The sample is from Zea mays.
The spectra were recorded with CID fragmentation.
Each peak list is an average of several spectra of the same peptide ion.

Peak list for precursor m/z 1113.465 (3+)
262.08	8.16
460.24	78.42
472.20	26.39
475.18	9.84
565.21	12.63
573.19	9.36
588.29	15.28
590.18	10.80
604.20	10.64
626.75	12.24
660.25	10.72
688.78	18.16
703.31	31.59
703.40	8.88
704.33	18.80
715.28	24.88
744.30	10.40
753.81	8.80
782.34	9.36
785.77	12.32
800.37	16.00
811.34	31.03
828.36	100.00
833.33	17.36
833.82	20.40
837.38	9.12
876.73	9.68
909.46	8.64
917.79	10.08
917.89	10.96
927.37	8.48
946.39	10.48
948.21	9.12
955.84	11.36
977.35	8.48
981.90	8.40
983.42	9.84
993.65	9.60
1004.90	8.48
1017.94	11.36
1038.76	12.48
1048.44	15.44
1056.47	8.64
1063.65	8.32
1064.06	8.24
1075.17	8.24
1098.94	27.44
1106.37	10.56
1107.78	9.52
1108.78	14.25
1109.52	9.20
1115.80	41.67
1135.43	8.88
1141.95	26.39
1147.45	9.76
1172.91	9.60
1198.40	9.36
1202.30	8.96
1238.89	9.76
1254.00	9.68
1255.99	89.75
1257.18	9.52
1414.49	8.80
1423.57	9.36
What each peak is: 460.24 is y4 | 588.29 is y5 | 703.31 is y6 | 1048.44 is y9 | 688.78 is y12²⁺ | 833.33 is y14²⁺ | 983.42 is y17²⁺ | 1141.95 is y20²⁺ | 1255.99 is y22²⁺ | 472.20 is b4 | 715.28 is b6 | 828.36 is b7 | 1056.47 is b9 | 744.30 is y13-H2O²⁺ | 917.89 is y16-NH3²⁺ | 811.34 is b7-NH3 | 800.37 is a7 | 1107.78 is prec-NH3³⁺ | 660.25 is int. PMSETN
Peptide call: DIENQDLPMSETNSVC[+57.0215]EAQEDTEDQPSEK 90%
PTMs: carbamidomethylation on C16
Molecular formula: C132H208N36O61S2
Theoretical neutral mass: 3337.3722 Da
Bonds covered: 11 of 28
Order not fixed by the main ion series: D1-N4, Q5-D6, P8-M9, S10-T12, N13-V15, C16-E17, A18-E20, D21-E23, P26-K29